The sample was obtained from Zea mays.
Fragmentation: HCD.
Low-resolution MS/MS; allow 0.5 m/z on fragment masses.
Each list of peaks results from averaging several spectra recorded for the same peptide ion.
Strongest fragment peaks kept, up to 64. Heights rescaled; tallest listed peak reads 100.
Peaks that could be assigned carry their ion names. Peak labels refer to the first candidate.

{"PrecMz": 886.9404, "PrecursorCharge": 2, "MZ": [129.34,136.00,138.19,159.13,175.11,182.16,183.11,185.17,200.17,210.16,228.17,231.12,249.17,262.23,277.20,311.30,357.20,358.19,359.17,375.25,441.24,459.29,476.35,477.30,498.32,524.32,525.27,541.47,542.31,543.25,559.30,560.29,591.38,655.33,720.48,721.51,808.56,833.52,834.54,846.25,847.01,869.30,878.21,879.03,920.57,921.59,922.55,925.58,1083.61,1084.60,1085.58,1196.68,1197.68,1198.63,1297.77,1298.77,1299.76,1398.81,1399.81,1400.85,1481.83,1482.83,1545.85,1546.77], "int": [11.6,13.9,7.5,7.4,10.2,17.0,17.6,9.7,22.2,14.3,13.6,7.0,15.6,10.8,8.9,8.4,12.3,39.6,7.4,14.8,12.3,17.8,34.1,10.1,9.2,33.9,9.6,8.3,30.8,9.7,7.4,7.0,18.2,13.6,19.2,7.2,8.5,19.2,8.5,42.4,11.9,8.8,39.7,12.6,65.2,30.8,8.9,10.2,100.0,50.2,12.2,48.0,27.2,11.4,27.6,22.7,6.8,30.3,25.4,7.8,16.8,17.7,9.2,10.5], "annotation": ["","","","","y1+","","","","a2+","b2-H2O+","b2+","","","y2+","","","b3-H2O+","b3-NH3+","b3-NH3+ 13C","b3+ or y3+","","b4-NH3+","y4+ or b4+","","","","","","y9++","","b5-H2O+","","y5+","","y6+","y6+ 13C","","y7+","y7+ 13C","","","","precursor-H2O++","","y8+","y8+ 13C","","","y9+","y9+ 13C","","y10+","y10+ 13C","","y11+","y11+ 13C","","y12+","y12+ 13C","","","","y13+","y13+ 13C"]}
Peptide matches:
  QVM(ox)TTLYSLEDTISR	very strong
Molecular formula: C75H125N19O28S
Bond coverage: 11 of 14
Order taken from the database: Q1-V2, D11-I13